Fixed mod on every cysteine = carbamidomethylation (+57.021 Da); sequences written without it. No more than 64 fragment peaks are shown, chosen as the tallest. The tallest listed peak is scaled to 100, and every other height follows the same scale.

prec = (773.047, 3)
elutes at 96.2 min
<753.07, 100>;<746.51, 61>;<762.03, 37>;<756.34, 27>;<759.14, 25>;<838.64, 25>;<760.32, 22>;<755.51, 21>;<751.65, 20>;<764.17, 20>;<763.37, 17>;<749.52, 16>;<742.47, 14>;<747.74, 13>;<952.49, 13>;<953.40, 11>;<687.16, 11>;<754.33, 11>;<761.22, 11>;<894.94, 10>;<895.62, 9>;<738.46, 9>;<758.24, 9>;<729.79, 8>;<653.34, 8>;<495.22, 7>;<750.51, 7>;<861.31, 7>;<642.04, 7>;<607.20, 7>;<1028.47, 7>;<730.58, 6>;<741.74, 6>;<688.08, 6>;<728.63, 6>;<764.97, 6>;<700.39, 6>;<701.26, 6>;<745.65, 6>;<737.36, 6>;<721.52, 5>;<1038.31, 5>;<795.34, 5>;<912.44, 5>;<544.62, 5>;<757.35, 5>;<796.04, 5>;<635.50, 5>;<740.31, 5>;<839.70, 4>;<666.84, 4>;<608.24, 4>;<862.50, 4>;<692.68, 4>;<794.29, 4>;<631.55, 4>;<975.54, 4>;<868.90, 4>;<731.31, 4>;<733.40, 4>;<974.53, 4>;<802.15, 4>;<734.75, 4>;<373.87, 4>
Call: (+43.01)-QNKDLM(+15.99)ELQALIDSHFEAR - 50% / QNK(+43.01)DLM(+15.99)ELQALIDSHFEAR - 35%
These differ only in where the modification sits.
Protein match: Troponin T, fast skeletal muscle (Tnnt3, Q9QZ47)
Identified fragments under the best match: 700.39 [y12²⁺], 746.51 [y6], 838.64 [y14²⁺], 861.31 [y7], 862.50 [y7+i], 894.94 [y15²⁺], 952.49 [y16²⁺], 974.53 [y8]

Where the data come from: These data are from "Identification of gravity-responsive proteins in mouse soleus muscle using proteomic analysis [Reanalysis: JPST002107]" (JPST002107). Sample origin: Mus musculus. The sample: strain: C57BL/6J; material: soleus muscle; treatment: hindlimb unloading. The proteins underwent trypsin digestion. The mass spectrometer used for acquisition was LTQ Orbitrap Elite. Fragment masses are of low resolution, good to about 0.5 m/z.